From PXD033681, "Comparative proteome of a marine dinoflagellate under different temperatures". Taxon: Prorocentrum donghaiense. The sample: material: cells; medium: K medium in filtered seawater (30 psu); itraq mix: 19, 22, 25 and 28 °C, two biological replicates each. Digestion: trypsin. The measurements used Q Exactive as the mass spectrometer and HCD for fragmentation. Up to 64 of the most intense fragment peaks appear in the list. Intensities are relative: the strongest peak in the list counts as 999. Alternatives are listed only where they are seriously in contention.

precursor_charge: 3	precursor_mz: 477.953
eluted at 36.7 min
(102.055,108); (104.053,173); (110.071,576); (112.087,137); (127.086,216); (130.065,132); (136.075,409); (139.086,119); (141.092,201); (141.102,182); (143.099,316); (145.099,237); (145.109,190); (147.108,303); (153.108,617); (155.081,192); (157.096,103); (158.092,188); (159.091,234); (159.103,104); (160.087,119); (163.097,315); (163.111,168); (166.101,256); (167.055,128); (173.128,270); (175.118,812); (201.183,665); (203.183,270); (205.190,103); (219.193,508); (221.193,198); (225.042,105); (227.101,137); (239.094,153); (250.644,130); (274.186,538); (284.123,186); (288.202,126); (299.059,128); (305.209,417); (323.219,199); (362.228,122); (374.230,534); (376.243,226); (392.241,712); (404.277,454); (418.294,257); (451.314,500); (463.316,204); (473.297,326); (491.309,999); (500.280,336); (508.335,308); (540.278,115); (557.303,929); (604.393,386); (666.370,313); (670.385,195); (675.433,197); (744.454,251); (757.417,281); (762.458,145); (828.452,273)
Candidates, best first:
1. (itraq8)-SVIASLGPEVR (prob. 99%)
Molecular formula: C56[13C]7H110N17[15N]O19
Matched intensity: 42%
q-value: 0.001
From protein: Uncharacterized protein (PCOR1329_LOCUS20268, A0ABN9RG85)
Neutral mass: 1430.837 Da
Ions assigned: 102.055 -> Imm-E, 112.087 -> Imm-R-NH3, 158.092 -> y1-NH3, 175.118 -> y1, 250.644 -> y4 2+, 274.186 -> y2, 284.123 -> int GPE, 305.209 -> whole tag, 392.241 -> b1, 463.316 -> a2, 473.297 -> b2-H2O, 491.309 -> b2, 500.280 -> y4, 540.278 -> y5-NH3, 557.303 -> y5, 604.393 -> b3, 670.385 -> y6, 675.433 -> b4, 744.454 -> b5-H2O, 757.417 -> y7, 762.458 -> b5, 828.452 -> y8